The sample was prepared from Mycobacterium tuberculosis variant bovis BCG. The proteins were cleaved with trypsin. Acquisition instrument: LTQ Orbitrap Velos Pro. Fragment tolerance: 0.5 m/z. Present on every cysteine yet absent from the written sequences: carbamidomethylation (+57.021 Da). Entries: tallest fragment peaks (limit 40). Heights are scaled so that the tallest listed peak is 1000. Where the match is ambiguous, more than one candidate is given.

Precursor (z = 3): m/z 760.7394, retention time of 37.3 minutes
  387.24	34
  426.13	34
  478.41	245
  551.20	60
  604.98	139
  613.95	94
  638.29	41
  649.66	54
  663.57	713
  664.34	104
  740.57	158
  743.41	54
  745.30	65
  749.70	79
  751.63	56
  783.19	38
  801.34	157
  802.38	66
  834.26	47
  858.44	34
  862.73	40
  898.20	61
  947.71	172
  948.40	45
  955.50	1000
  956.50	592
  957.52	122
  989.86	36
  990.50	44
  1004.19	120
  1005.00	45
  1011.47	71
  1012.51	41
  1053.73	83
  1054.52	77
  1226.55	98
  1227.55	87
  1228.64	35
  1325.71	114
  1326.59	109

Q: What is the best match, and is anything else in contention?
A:
#1 PGPDLASYPLSQVPDDAAVLVR, probability 99%

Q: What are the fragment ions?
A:
y3 387.24
y9++ 478.41
b6 551.20
b12-H2O++ 604.98
b12++ 613.95
b7 638.29
b13++ 663.57
y14++ 740.57
y7 743.41
b8 801.34
b8 iso1 802.38
y8 858.44
b19++ 947.71
y9 955.50
y9 iso1 956.50
b20++ 1004.19
b10 1011.47
b10 iso1 1012.51
b21++ 1053.73
b12 1226.55
b12 iso1 1227.55
b13 1325.71
b13 iso1 1326.59

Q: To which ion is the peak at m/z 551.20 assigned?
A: The ion observed at m/z 551.20 is b6. It represents the first 6 residues (PGPDLA), charge 1+.

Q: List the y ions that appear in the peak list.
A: y3, y7, y8, y9 and y14.